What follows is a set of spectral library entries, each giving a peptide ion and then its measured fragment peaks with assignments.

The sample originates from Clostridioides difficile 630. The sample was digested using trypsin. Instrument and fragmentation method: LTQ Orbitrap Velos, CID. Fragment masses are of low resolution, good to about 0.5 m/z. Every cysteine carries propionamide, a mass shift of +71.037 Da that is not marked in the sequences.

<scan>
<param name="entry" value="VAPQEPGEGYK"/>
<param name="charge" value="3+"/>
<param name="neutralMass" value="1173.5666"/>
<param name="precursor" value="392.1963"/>
<peak_mz>120.09 130.02 147.10 171.04 175.17 217.09 226.08 240.84 245.09 248.97 254.62 263.12 264.12 274.12 276.17 284.06 294.17 325.66 334.31 335.43 340.24 350.20 351.17 355.07 356.03 359.64 360.51 361.20 362.25 367.23 369.85 373.29 374.21 375.18 376.14 377.78 380.32 381.20 382.43 383.29 385.64 403.24 404.36 432.26 433.29 473.05 473.86 493.68 494.36 496.25 502.72 503.38 508.29 519.32 520.30 521.34 525.28 553.23 599.33 634.35 635.31 636.43 650.29 651.26</peak_mz>
<int>11 5 6 7 3 6 10 4 6 8 9 38 4 4 3 5 5 84 5 6 5 12 4 10 4 4 4 21 9 9 5 18 16 14 4 4 17 9 100 40 6 5 4 19 9 9 8 17 7 5 45 4 4 13 9 3 36 10 4 22 15 5 50 8</int>
<ann>"" "" "y_1" "b_2" "" "" "" "" "" "" "" "b_5++" "" "" "" "" "" "y_6++" "" "" "" "y_3-NH3" "y_3-NH3 M+1" "" "" "" "" "" "" "y_3" "" "" "" "" "" "" "" "" "" "" "" "" "" "" "" "" "" "" "" "y_4" "y_9++" "" "" "" "" "" "b_5" "y_5" "" "" "" "" "y_6" "y_6 M+1"</ann>
</scan>
Confidence: 99%

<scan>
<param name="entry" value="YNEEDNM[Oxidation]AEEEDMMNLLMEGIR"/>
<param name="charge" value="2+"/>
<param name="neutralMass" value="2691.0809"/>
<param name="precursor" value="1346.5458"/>
<peak_mz>474.35 605.32 606.39 718.40 719.57 831.57 832.59 895.16 945.56 946.64 966.44 1076.75 1077.64 1078.66 1094.57 1095.43 1144.25 1191.47 1207.68 1208.61 1209.57 1241.60 1265.79 1305.97 1307.03 1314.75 1315.69 1320.80 1322.71 1323.67 1324.73 1329.33 1330.12 1451.83 1452.72 1453.69 1467.70 1468.53 1484.98 1485.70 1486.65 1562.74 1580.73 1581.78 1582.76 1599.74 1600.58 1616.73 1692.94 1709.87 1710.82 1711.83 1780.93 1781.85 1782.96 1844.19 1845.63 1928.94 1939.70 1940.76 1957.74 1958.80 1974.84 1975.90</peak_mz>
<int>15 50 18 58 19 48 15 12 100 31 9 81 50 14 10 15 10 12 40 40 15 22 10 25 11 56 37 10 97 44 21 32 16 66 39 20 12 9 11 26 11 12 88 57 29 16 11 16 11 60 38 15 45 42 24 11 11 11 11 18 18 10 22 31</int>
<ann>"y_4" "y_5" "y_5 M+1" "y_6" "y_6 M+1" "y_7" "y_7 M+1" "b_7-NH3" "y_8" "y_8 M+1" "b_8-NH3" "y_9" "y_9 M+1" "" "b_9-H2O" "b_9-NH3" "" "" "y_10" "" "" "b_10" "" "" "" "" "" "" "y_11" "y_11 M+1" "" "" "" "y_12" "y_12 M+1" "" "b_12-H2O" "" "" "b_12" "b_12 M+1" "y_13-H2O" "y_13" "y_13 M+1" "" "b_13-NH3" "b_13-NH3 M+1" "b_13" "" "y_14" "y_14 M+1" "" "y_15" "y_15 M+1" "" "" "" "" "" "" "b_16-NH3" "b_16-NH3 M+1" "b_16" "b_16 M+1"</ann>
</scan>
Confidence: 99%

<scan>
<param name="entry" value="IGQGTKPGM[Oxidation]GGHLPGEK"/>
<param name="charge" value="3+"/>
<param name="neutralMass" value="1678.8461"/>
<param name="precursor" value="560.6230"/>
<peak_mz>299.05 397.73 430.24 431.25 444.33 462.27 476.91 491.98 492.83 498.28 499.08 501.94 502.91 504.16 505.16 506.11 511.39 516.86 517.73 523.20 524.04 525.37 527.80 533.48 534.16 539.39 540.11 542.44 543.35 546.44 548.25 549.11 551.51 552.41 554.45 610.34 611.58 612.57 617.08 625.76 626.40 659.65 663.07 682.57 683.48 690.04 691.58 692.43 738.07 740.16 746.81 747.64 752.09 755.30 756.01 758.67 766.51 767.62 768.47 775.15 776.13 784.12 785.05 1095.66</peak_mz>
<int>6 4 12 4 4 6 6 5 4 81 10 5 4 59 3 4 4 9 8 59 4 4 3 18 6 63 14 11 13 4 9 39 17 8 6 50 4 11 3 6 3 7 12 11 5 5 100 20 5 4 16 16 7 8 9 5 8 18 5 13 11 90 27 4</int>
<ann>"b_3" "y_8++" "y_4" "y_4 M+1" "" "" "" "" "" "" "" "" "" "y_15+++" "" "" "" "" "" "y_16+++" "" "y_5-H2O" "" "" "" "y_11-H2O++" "" "" "y_5" "" "y_11++" "" "" "" "" "" "" "y_12++" "" "b_13++" "" "" "y_13++" "b_7 or y_14-H2O++" "" "" "y_14++" "" "" "" "" "" "" "y_15++" "" "" "" "b_16++" "" "y_16-H2O++" "" "y_16++" "" "y_11"</ann>
</scan>
Confidence: 99%

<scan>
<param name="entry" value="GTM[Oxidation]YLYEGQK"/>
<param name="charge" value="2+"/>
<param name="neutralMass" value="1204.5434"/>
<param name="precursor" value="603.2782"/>
<peak_mz>290.09 332.18 461.26 463.32 472.28 481.41 507.02 515.63 516.40 524.33 530.28 536.43 538.43 539.27 545.50 546.31 554.40 557.31 558.41 559.44 560.39 562.20 563.09 564.30 565.37 566.50 567.36 568.26 570.53 571.58 572.47 574.48 575.50 576.46 580.49 581.44 582.32 585.08 586.09 588.44 589.40 590.71 591.55 594.03 594.79 616.58 617.43 624.25 673.55 727.34 730.75 737.39 745.38 779.59 787.73 788.51 789.50 841.36 874.42 900.48 901.40 942.43 943.40 1059.46</peak_mz>
<int>3 3 6 3 4 3 3 4 3 14 2 3 4 6 3 3 3 3 3 8 3 3 3 6 4 4 8 4 5 7 6 4 4 4 7 5 12 46 18 3 4 5 3 100 18 5 6 17 3 2 3 8 4 3 10 21 3 4 4 15 3 5 10 3</int>
<ann>"" "y_3" "y_4" "" "" "" "" "" "" "y_8++" "" "" "" "" "" "" "" "" "" "" "" "" "" "b_5-H2O" "" "" "" "" "" "" "" "" "" "" "" "" "b_5" "" "" "" "" "" "" "precursor-H2O++" "" "" "" "y_5" "" "b_6-H2O" "" "y_6" "b_6" "" "" "" "" "" "b_7" "y_7" "y_7 M+1" "" "" "b_9"</ann>
</scan>
Confidence: 99%

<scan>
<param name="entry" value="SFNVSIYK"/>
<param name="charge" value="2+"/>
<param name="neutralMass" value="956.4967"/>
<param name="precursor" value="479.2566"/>
<peak_mz>207.09 235.07 279.23 281.20 310.22 349.09 370.28 405.00 412.56 413.61 414.39 420.29 421.50 423.30 434.36 435.56 443.40 446.06 448.25 451.31 452.15 457.07 457.91 460.36 461.35 462.38 463.54 464.55 467.15 469.61 470.43 510.36 511.29 546.59 550.32 557.67 558.45 564.55 567.41 591.43 596.86 606.13 607.37 608.45 609.41 614.73 615.48 616.52 617.52 624.40 625.30 630.41 638.53 660.49 667.20 667.97 675.36 679.38 697.38 706.42 723.45 739.35 811.44 881.40</peak_mz>
<int>33 18 2 2 5 7 5 2 2 3 2 5 5 2 2 4 5 2 9 3 3 4 7 6 19 5 4 2 13 13 26 20 2 2 2 3 2 3 2 3 6 2 4 3 16 7 7 2 2 3 2 3 6 2 9 7 2 2 4 2 100 2 2 2</int>
<ann>"a_2" "b_2" "" "" "y_2" "b_3" "" "" "" "" "" "a_4" "" "y_3" "" "" "" "" "b_4" "" "" "" "" "" "" "" "" "" "" "" "precursor-H2O++" "y_4" "y_4 M+1" "" "" "" "" "" "" "y_5-H2O" "" "" "" "" "y_5" "" "" "" "" "" "" "b_6-H2O" "" "" "" "" "" "" "" "y_6-NH3" "y_6" "" "b_7" ""</ann>
</scan>
Confidence: 99%